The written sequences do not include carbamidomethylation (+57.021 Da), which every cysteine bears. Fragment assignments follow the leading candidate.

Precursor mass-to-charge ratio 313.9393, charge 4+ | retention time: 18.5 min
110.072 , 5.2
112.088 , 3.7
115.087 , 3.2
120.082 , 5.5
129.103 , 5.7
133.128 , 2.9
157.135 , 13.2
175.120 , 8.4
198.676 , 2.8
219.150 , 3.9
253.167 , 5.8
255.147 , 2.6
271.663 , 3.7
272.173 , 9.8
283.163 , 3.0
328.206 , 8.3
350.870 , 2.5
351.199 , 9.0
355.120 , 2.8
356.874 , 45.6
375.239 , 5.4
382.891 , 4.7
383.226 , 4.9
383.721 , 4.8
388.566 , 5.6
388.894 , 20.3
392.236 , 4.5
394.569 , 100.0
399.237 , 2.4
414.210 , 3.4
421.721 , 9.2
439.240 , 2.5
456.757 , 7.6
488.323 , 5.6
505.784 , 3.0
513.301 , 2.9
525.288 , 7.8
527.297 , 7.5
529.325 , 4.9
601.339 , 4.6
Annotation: 112.088 = immonium R-NH3, 157.135 = a2+, 175.120 = y1+, 255.147 = y2-NH3+, 271.663 = y4++, 272.173 = y2+, 328.206 = y5++, 356.874 = y8+++, 383.721 = y6-NH3++, 392.236 = y6++, 394.569 = y9+++, 399.237 = internal-LRE, 414.210 = internal-REQ, 456.757 = y7++, 525.288 = y4-NH3+, 527.297 = internal-LREQ
First choice: ALREQLNRPR (prob. 99%)
PTMs: none | Molecular formula: C52H93N21O15 | Calculated monoisotopic mass: 1251.7160 Da | Error: +9.6 ppm | Explained intensity: 65% | Backbone bonds with an ion: 8 of 9

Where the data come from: This sample is of Homo sapiens origin. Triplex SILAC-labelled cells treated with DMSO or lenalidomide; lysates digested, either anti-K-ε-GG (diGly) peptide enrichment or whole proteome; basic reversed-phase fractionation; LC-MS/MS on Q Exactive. Sample details: extract: whole proteome; method: triplex SILAC (light/medium/heavy), basic reversed-phase fractionation, Q Exactive; silac mix: light DMSO, medium lenalidomide 1 uM, heavy lenalidomide 10 uM; fraction: 22. The sample was digested using trypsin. MS/MS fragmentation: HCD.